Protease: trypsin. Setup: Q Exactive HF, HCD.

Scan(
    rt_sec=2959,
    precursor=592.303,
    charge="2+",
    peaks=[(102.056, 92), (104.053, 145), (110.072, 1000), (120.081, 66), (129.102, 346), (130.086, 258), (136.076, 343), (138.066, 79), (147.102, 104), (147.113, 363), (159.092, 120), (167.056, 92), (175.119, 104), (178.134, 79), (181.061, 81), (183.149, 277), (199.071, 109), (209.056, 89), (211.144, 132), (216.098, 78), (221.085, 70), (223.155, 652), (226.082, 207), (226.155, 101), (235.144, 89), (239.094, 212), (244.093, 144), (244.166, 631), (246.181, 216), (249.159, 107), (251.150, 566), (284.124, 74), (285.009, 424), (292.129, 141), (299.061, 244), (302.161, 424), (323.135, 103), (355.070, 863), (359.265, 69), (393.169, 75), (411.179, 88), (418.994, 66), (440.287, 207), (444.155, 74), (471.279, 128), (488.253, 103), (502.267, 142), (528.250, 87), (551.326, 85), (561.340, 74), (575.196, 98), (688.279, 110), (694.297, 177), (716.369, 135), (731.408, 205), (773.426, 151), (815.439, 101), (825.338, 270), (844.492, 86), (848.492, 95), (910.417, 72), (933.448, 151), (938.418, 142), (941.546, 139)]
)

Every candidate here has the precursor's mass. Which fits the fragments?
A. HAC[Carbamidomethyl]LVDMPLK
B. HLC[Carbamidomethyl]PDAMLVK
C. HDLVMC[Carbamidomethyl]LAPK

Answer: B
How many b and y ions match? 3 for A, 11 for B and 2 for C.

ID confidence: very high
What each peak is:
- 104.053: imm M
- 110.072: imm H
- 129.102: y1-H2O
- 130.086: y1-NH3
- 147.113: y1
- 223.155: a2
- 246.181: y2
- 251.150: b2
- 284.124: int(PDA)
- 359.265: y3
- 393.169: b3-H2O
- 411.179: b3
- 444.155: int(C[Carbamidomethyl]PDA)
- 528.250: int(PDAML)
- 561.340: y5
- 694.297: b6
- 773.426: y7
- 825.338: b7
- 933.448: y8
- 938.418: b8